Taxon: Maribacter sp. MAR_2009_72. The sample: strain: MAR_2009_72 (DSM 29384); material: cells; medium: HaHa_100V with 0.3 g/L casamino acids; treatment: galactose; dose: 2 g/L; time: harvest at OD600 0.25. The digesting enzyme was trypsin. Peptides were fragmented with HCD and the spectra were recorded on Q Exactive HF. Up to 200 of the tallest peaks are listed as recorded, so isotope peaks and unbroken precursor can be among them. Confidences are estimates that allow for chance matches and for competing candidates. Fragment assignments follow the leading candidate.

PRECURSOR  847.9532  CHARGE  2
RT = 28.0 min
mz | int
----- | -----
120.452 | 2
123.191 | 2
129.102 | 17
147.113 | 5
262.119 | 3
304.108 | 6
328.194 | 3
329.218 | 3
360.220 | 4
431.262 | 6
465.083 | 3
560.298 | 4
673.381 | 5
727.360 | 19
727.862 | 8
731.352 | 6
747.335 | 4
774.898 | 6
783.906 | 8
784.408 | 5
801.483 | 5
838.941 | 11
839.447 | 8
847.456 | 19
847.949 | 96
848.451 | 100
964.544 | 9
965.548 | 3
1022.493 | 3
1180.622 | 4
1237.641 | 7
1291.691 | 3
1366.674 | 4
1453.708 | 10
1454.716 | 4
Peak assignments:
ion	m/z
y1	147.113
y4	360.220
y5	431.262
y6	560.298
y7	673.381
y8	801.483
y9	964.544
y11	1180.622
y12	1237.641
y13	1366.674
y14	1453.708
y14^2	727.360
y15^2	783.906
b3	329.218
b7	731.352
b15^2	774.898
y1-H2O	129.102
precursor-H2O^2	838.941
precursor^2	847.949
y14^2 M+1	727.862
y15^2 M+1	784.408
precursor-H2O^2 M+1	839.447
precursor^2 M+1	848.451
y9 M+1	965.548
y14 M+1	1454.716
Top hit: KLSEGTDYKLEAGGVK
Conf.: firm
Alternatives: none found
Monoisotopic mass: 1693.8887 Da; Share of listed intensity explained: 88%; Bonds covered: 12 of 15; From protein: Gliding motility protein GldM (CJ263_10915, A0A223V5I6); Protein positions: 273-288; Neutral mass: 1693.892 Da